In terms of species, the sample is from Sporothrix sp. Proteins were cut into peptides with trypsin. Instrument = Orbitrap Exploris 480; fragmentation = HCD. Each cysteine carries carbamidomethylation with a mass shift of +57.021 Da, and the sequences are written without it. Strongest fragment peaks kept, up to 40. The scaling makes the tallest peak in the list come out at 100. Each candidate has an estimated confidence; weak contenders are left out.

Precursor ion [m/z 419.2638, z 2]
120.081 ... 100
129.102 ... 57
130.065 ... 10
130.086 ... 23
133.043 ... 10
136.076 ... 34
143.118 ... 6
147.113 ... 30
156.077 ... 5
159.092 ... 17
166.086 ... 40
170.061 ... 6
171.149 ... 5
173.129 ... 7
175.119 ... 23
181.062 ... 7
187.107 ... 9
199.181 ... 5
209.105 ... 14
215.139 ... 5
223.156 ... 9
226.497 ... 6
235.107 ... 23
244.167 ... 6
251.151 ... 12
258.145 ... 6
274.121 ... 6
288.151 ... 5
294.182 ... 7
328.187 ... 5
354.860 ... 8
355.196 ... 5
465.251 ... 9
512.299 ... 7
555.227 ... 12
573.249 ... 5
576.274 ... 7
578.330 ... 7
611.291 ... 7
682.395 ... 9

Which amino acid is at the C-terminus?
It is lysine (K).

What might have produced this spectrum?
HLVDLIK (95%)

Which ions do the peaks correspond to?
y1 147.113 | b2 251.151 | b4 465.251 | b5 578.330 | y1-H2O 129.102 | y1-NH3 130.086 | a2 223.156

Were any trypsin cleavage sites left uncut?
The peptide contains none.